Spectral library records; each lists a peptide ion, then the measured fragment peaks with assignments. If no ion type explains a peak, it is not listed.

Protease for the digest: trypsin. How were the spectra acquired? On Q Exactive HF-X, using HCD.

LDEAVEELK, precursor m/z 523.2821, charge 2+
229.121   100 <b(2)>
201.126   67 <a(2)>
932.470   64 <y(8)>
817.440   58 <y(7)>
688.396   35 <y(6)>
617.359   28 <y(5)>
147.115   26 <y(1)>
518.288   26 <y(4)>
129.104   22 <y(1)-H2O>
260.200   21 <y(2)>
358.165   17 <b(3)>
102.057   16 <imm(E)>
429.204   14 <b(4)>
316.117   13 <internal DEA>
799.428   12 <y(7)-H2O>
389.243   12 <y(3)>
130.088   10 <y(1)-NH3>
371.235   9 <y(3)-H2O>
500.277   7 <y(4)-H2O>
914.460   6 <y(8)-H2O>
Estimated probability: 0.99

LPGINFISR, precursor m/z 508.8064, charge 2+
452.262   100 <y(8)²⁺>
806.462   46 <y(7)>
636.353   28 <y(5)>
903.517   21 <y(8)>
155.084   17 <internal PG>
268.169   12 <b(3)>
120.082   11 <imm(F)>
183.151   10 <a(2)>
522.312   10 <y(4)>
749.439   10 <y(6)>
175.121   8 <y(1)>
375.242   7 <y(3)>
211.147   5 <b(2)>
262.154   5 <y(2)>
143.120   5 <internal GI-CO>
173.131   5 <internal IS-CO>
240.174   4 <a(3)>
201.127   4 <internal IS>
382.212   3 <internal PGIN>
443.752   3 <y(8)-NH3²⁺>
127.088   2 <internal PG-CO>
443.257   2 <y(8)-H2O²⁺>
619.330   2 <y(5)-NH3>
171.115   2 <internal GI>
158.095   2 <y(1)-NH3>
Estimated probability: 0.99